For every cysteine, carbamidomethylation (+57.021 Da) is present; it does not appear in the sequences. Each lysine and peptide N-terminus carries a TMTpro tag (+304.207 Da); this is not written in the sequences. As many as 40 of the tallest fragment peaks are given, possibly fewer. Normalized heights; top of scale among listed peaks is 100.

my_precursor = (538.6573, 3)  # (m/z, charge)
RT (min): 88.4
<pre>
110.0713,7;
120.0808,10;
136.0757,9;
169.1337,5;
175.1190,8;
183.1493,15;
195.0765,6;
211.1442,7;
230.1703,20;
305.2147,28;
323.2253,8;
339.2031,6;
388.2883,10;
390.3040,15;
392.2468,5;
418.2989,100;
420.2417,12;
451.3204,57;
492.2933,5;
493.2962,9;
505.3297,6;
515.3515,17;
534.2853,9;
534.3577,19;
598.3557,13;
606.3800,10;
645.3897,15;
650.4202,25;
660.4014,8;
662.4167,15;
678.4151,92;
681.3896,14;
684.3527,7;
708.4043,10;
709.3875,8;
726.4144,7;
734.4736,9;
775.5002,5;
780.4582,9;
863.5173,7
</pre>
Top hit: LPYPLQM[Oxidation]K
Assignment confidence: 0.99
Alternatives: none in contention
PTMs: oxidation on M7
Theoretical neutral mass: 1612.9508 Da
Precursor mass error: -0.4 ppm
Explained intensity: 70%
Protein match: Endoplasmic reticulum membrane protein complex subunit 7 (Emc7, Q9EP72)
Protein positions: 133-140
Protein's organism: Mus musculus
Neutral mass: 1612.950 Da
Order taken from the database: P4-L5
Annotation:
<pre>
110.0713,7 "?";
120.0808,10 "?";
136.0757,9 "Y immonium";
169.1337,5 "?";
175.1190,8 "?";
183.1493,15 "int PL-28";
195.0765,6 "?";
211.1442,7 "int PL";
230.1703,20 "?";
305.2147,28 "tag ion";
323.2253,8 "?";
339.2031,6 "int PLQ";
388.2883,10 "?";
390.3040,15 "a1";
392.2468,5 "?";
418.2989,100 "b1";
420.2417,12 "?";
451.3204,57 "y1";
492.2933,5 "?";
493.2962,9 "?";
505.3297,6 "?";
515.3515,17 "b2";
534.2853,9 "?";
534.3577,19 "y2-64";
598.3557,13 "y2";
606.3800,10 "?";
645.3897,15 "?";
650.4202,25 "a3";
660.4014,8 "b3-18";
662.4167,15 "y3-64";
678.4151,92 "b3";
681.3896,14 "?";
684.3527,7 "?";
708.4043,10 "y3-18";
709.3875,8 "y3-17";
726.4144,7 "y3";
734.4736,9 "?";
775.5002,5 "y4-64";
780.4582,9 "?";
863.5173,7 "?"
</pre>

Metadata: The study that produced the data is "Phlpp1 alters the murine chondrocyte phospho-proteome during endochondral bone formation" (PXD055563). The biological material was derived from Mus musculus. Conditions of this sample: material: chondrocytes; extract: total protein (unenriched); fraction: 08. Digestion of the proteins employed trypsin. Measured on Orbitrap Fusion Lumos.